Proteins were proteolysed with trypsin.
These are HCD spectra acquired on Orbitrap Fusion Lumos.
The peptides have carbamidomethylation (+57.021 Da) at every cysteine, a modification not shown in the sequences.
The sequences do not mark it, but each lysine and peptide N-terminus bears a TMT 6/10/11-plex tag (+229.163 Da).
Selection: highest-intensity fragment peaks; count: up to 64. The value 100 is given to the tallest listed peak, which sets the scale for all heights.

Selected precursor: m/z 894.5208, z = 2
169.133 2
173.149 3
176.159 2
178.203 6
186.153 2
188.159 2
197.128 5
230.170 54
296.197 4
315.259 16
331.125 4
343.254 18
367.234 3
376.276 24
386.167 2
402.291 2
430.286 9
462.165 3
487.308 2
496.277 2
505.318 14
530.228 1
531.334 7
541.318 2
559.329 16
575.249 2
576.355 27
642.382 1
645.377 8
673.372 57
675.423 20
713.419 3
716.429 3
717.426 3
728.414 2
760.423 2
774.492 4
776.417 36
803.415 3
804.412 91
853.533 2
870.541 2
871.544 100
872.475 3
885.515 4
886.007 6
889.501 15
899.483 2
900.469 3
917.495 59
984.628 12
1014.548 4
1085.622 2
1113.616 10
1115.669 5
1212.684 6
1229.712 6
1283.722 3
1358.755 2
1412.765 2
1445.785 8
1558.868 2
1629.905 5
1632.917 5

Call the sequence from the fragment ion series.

The 2+ precursor ion, m/z 894.5208, has neutral mass 1787.027 Da.

From a start of water plus a proton (19.018), the y ions read from the C-terminal end:
y1 376.276: +357.258 = K(+229.16)
y2 505.318: +129.042 = E
y3 576.355: +71.037 = A
y4 675.423: +99.068 = V
y5 774.492: +99.069 = V
y6 871.544: +97.052 = P
y7 984.628: +113.084 = L/I
y8 1115.669: +131.041 = M
y9 1229.712: +114.043 = N
y10 1358.755: +129.043 = E
y11 1445.785: +87.030 = S
The gap from the last y ion to the whole peptide (MH+) is 342.25, which corresponds to L/I with the terminal +229.16

b fragments, read from the N-terminus, starting with one proton (1.007):
b1 343.254: +342.247 = L/I with the terminal +229.16
b2 430.286: +87.032 = S
b3 559.329: +129.043 = E
b4 673.372: +114.043 = N
b5 804.412: +131.040 = M
b6 917.495: +113.083 = L/I
b7 1014.548: +97.053 = P
b8 1113.616: +99.068 = V
b9 1212.684: +99.068 = V
b10 1283.722: +71.038 = A
b11 1412.765: +129.043 = E
Subtract the last b ion from the whole peptide (MH+, less water): 357.26 = K(+229.16)

Result: ISENMIPVVAEK, 1787.027 Da (calculated). Note that the steps do not separate L from I.

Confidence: 99%
Fragment ions:
- 871.544: y6
- 804.412: b5
- 917.495: b6
- 673.372: b4
- 230.170: cleaved tag
- 776.417: a5
- 576.355: y3
- 376.276: y1
- 675.423: y4
- 343.254: b1
- 559.329: b3
- 315.259: a1
- 889.501: a6
- 505.318: y2
- 984.628: y7
- 1113.616: b8
- 430.286: b2
- 645.377: a4
- 1445.785: y11
- 531.334: a3
- 886.007: parent-NH3(2+)
- 1212.684: b9
- 1229.712: y9
- 197.128: int PV
- 1115.669: y8
- 331.125: int SEN
- 885.515: parent-H2O(2+)
- 774.492: y5
- 296.197: int PVV
- 1014.548: b7
- 462.165: int SENM
- 900.469: b6-NH3
- 1283.722: b10
- 367.234: int PVVA
- 853.533: y6-H2O
- 169.133: int PV-CO
- 1085.622: a8
- 496.277: int PVVAE
- 541.318: b3-H2O
- 402.291: a2
- 1412.765: b11
- 1358.755: y10
- 899.483: b6-H2O
- 487.308: y2-H2O